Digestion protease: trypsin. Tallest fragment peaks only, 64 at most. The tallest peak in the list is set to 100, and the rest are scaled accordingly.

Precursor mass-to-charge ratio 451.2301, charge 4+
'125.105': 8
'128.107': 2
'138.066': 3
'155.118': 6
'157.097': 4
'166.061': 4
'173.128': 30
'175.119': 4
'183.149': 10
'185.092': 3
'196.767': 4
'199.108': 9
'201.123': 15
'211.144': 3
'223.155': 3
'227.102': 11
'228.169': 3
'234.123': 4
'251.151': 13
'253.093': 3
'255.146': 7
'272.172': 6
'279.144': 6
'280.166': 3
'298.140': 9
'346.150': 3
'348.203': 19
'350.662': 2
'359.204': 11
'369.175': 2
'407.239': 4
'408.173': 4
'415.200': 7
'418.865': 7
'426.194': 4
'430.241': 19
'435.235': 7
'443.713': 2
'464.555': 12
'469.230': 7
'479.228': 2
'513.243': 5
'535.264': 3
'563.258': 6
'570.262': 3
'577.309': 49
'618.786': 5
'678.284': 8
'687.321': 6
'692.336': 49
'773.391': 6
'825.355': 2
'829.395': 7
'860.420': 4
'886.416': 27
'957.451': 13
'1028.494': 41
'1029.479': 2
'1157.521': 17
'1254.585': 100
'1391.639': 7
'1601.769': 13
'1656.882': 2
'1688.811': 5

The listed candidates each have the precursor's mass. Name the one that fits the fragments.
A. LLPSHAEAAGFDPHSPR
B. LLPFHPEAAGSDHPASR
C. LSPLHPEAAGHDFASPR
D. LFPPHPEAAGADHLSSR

Answer: C (LSPLHPEAAGHDFASPR). Matches among the b and y ions: 8 for A, 3 for B, 21 for C and 2 for D.

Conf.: high, 99%
Fragment matches:
  157.097 internal SP-CO
  173.128 a2
  175.119 y1
  183.149 internal PL-CO
  185.092 internal SP
  199.108 internal PE-CO
  201.123 b2
  211.144 internal PL
  223.155 internal LH-CO
  227.102 internal PE
  251.151 internal LH
  253.093 internal HD
  255.146 y2-NH3
  272.172 y2
  280.166 b3-H2O
  298.140 internal PEA
  348.203 internal PLH
  359.204 y3
  369.175 internal PEAA
  415.200 y7²⁺
  418.865 y12³⁺
  430.241 y4
  435.235 internal SPLH
  443.713 y8²⁺
  464.555 y13³⁺
  479.228 y9²⁺
  563.258 internal PEAAGH
  570.262 y11-H2O²⁺
  577.309 y5
  618.786 y12-H2O²⁺
  687.321 y13-H2O²⁺
  692.336 y6
  829.395 y7
  886.416 y8
  957.451 y9
  1028.494 y10
  1157.521 y11
  1254.585 y12
  1391.639 y13
  1601.769 y15
  1688.811 y16